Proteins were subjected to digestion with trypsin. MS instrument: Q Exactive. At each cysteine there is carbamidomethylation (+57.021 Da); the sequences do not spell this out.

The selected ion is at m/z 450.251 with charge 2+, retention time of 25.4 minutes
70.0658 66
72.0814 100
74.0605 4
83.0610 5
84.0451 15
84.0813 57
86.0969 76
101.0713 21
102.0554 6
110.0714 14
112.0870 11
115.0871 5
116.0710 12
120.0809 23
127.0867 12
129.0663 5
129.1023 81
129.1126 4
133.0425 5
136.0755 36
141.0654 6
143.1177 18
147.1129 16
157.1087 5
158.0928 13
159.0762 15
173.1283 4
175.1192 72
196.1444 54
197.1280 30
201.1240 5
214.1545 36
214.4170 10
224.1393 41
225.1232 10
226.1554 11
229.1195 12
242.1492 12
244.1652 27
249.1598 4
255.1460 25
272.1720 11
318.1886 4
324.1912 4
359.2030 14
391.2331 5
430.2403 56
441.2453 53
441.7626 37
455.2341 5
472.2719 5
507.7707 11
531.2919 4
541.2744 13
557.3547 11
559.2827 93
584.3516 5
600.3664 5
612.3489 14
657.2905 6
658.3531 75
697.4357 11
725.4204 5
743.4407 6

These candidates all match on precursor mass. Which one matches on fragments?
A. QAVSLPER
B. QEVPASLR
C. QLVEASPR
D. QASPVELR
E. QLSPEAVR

Choice C (QLVEASPR). Series b and y, matched ions: 1 for A, 1 for B, 7 for C, 1 for D and 3 for E.

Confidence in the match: high
Identified fragments: 70.0658 [immonium P], 72.0814 [immonium V], 84.0451 [immonium E-H2O], 86.0969 [immonium L/I], 101.0713 [a1], 102.0554 [immonium E], 112.0870 [immonium R-NH3], 129.1126 [immonium R], 141.0654 [internal-AS-H2O], 157.1087 [y1-H2O], 158.0928 [y1-NH3], 159.0762 [internal-AS], 175.1192 [y1], 201.1240 [internal-VE-CO], 214.1545 [a2], 224.1393 [b2-H2O], 225.1232 [b2-NH3], 229.1195 [internal-VE], 242.1492 [b2], 255.1460 [y2-NH3], 272.1720 [y2], 324.1912 [b3-NH3], 359.2030 [y3], 430.2403 [y4], 441.2453 [prec-H2O(2+)], 541.2744 [y5-H2O], 559.2827 [y5], 658.3531 [y6]